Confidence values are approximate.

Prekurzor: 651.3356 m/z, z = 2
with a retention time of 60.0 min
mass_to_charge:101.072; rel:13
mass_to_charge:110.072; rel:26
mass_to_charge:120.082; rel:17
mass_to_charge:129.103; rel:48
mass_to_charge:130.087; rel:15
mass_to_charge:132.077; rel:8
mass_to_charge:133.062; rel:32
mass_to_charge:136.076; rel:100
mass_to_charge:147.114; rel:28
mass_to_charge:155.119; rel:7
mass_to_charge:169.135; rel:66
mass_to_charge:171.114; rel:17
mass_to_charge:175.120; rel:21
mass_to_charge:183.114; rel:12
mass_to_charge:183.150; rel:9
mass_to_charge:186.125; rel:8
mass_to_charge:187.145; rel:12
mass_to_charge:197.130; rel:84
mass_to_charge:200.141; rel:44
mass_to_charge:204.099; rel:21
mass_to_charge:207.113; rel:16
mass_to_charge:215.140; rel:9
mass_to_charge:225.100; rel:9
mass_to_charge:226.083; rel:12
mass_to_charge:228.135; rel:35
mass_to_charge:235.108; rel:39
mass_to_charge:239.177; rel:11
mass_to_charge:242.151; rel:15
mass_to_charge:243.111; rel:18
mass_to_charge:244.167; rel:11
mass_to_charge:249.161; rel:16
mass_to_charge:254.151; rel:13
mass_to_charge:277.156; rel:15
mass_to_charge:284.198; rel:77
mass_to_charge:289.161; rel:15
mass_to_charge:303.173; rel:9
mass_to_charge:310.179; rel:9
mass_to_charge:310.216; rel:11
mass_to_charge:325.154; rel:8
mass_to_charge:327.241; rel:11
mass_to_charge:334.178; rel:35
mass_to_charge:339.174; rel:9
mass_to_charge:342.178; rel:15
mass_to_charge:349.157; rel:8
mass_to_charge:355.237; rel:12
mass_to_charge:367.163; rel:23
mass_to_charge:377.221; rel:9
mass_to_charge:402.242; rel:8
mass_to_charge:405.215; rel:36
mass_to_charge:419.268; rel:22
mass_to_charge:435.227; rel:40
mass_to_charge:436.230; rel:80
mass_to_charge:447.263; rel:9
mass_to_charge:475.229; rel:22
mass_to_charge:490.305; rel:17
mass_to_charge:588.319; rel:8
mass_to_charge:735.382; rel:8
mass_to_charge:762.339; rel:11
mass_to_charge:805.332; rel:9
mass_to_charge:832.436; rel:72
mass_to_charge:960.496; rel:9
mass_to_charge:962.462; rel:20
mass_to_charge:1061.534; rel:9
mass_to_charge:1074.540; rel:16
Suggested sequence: NLNQPFIGENR (almost certain, 99%)
Mods: none
Formula: C56H88N18O18
Precursor error: +3.3 ppm
Cleavages seen: 8 of 10
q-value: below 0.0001
Source protein: Phosphoprotein phosphatase (CAALFM_C203780CA, A0A1D8PGZ0)
Taxon: Candida albicans
Precursor neutral mass: 1300.657 Da
Residues the ladder does not order: N1-L2, G8-E9
Fragment ions: 832.436 -> y7; 200.141 -> a2; 228.135 -> b2; 475.229 -> y4; 175.120 -> y1; 120.082 -> imm(F); 1074.540 -> y9; 342.178 -> b3; 289.161 -> y2; 101.072 -> imm(Q); 960.496 -> y8; 588.319 -> y5; 735.382 -> y6; 325.154 -> b3-NH3

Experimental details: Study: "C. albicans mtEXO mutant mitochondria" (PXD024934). Source species: Candida albicans. Sample details: material: isolated mitochondria; extract: FASP trypsin digest. Protein digestion was performed with trypsin. Spectra were acquired by HCD fragmentation; the instrument was LTQ Orbitrap Elite.